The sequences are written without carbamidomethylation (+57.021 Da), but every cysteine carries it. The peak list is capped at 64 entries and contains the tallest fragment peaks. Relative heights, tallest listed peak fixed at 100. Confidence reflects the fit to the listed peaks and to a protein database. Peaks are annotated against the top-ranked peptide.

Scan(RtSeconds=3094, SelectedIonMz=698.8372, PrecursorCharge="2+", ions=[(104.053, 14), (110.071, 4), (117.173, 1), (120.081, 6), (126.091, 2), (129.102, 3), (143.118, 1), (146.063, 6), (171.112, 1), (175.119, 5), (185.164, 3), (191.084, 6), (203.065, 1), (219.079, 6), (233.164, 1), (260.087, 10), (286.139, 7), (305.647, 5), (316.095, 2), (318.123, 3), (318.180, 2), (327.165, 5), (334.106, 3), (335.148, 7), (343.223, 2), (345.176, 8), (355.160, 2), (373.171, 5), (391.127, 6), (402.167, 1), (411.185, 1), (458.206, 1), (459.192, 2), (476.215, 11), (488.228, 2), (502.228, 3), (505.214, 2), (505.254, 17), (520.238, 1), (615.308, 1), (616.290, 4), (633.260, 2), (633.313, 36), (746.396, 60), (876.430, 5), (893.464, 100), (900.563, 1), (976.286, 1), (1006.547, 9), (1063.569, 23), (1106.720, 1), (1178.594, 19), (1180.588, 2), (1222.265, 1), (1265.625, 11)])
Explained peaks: 175.119 y1, 335.148 y2, 505.254 y3, 633.313 y4, 746.396 y5, 893.464 y6, 1006.547 y7, 1063.569 y8, 1178.594 y9, 1265.625 y10, 219.079 b2, 334.106 b3, 391.127 b4, 318.123 y2-NH3, 488.228 y3-NH3, 616.290 y4-NH3, 876.430 y6-NH3, 316.095 b3-H2O, 191.084 a2, 171.112 internal GL, 203.065 internal SD, 260.087 internal SDG, 286.139 internal DGL, 318.180 internal GLF, 373.171 internal SDGL, 104.053 imm. M, 120.081 imm. F, 126.091 imm. K(ac)-NH3, 143.118 imm. K(ac)
First choice: MSDGLFLQK(+42.01)CR
Chance of being right: 99%
Runners-up: none in contention
Modifications: acetylation on K9
Theoretical neutral mass: 1395.6639 Da
Explained intensity: 84%
Backbone bonds with an ion: 10 of 10
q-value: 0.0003
Source protein: Isocitrate dehydrogenase [NAD] subunit alpha, mitochondrial (Idh3a, Q9D6R2)
Position in protein: 206-216
Species: Mus musculus

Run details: Taxonomy: Mus musculus. Conditions of this sample: genotype: PABPN1 knockdown (shRNA); extract: acetyl-lysine peptide enrichment. Peptides were generated by digestion with trypsin. These spectra were measured on Q Exactive.